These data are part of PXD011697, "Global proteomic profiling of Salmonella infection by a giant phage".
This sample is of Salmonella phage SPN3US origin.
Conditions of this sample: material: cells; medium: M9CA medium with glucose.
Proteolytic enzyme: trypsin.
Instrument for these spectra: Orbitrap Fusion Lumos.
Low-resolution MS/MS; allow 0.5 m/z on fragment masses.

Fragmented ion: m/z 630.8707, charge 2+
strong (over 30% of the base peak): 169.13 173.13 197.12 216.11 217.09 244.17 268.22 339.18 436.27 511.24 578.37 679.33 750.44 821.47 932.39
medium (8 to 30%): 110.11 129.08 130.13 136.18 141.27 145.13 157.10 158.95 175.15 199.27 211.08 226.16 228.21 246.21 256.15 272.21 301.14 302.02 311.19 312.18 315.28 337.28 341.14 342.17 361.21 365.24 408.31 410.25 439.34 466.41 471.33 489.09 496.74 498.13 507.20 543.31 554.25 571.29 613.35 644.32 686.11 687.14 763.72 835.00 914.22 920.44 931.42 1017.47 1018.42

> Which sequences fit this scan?
- TAAPVAAPAPVAPK	99%

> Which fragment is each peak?
244.17 -> y2, 315.28 -> y3, 750.44 -> y8, 821.47 -> y9, 920.44 -> y10, 173.13 -> b2, 341.14 -> b4, 129.08 -> y1-H2O, 145.13 -> a2, 216.11 -> a3, 226.16 -> y2-H2O or b3-H2O, 511.24 -> b6 or y5, 679.33 -> y7 or b8, 1017.47 -> b12 or y11

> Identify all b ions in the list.
b2 and b4.